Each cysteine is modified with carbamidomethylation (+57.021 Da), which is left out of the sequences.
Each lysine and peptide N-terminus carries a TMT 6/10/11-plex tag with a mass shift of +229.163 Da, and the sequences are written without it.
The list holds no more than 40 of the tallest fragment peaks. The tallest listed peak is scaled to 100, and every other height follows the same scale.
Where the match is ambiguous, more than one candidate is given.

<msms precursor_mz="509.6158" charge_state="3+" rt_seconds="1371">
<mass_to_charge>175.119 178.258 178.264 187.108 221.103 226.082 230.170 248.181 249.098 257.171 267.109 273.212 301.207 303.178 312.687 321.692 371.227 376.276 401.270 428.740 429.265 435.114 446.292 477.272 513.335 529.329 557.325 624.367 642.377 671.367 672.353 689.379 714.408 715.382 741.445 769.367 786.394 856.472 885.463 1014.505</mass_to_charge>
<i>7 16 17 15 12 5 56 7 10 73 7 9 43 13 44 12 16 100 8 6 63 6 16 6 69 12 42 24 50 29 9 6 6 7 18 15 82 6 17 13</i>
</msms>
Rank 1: AQQNN(+0.98)VEHK (almost certain, 99%)
Elemental formula: C59[13C]8H109N17[15N]2O21
Calculated monoisotopic mass: 1525.8255 Da
Matched intensity: 85%
Backbone bonds with an ion: 8 of 8
Measured neutral mass: 1525.826 Da
Stretches of unproven order: none
Ions assigned:
m/z 230.17: whole tag
m/z 249.10: internal-EH-H2O
m/z 257.17: y_2 2+
m/z 267.11: internal-EH
m/z 273.21: a_1
m/z 301.21: b_1
m/z 312.69: y_3-H2O 2+
m/z 321.69: y_3 2+
m/z 371.23: y_4 2+
m/z 376.28: y_1
m/z 401.27: a_2
m/z 428.74: y_5 2+
m/z 429.27: b_2
m/z 513.34: y_2
m/z 529.33: a_3
m/z 557.33: b_3
m/z 624.37: y_3-H2O
m/z 642.38: y_3
m/z 671.37: b_4
m/z 741.45: y_4
m/z 769.37: b_5-NH3
m/z 786.39: b_5
m/z 856.47: y_5
m/z 885.46: b_6
m/z 1014.51: b_7

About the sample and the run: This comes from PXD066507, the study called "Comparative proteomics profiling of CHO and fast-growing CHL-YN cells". Organism(s): Cricetulus griseus. The sample: tmt channels: CHO-K1-IgG cells, CHL-YN-IgG cells, lung tissue (triplicates); fraction: 23. Proteolysis was carried out with trypsin. The instrument was Orbitrap Fusion Lumos, and the fragmentation method was HCD.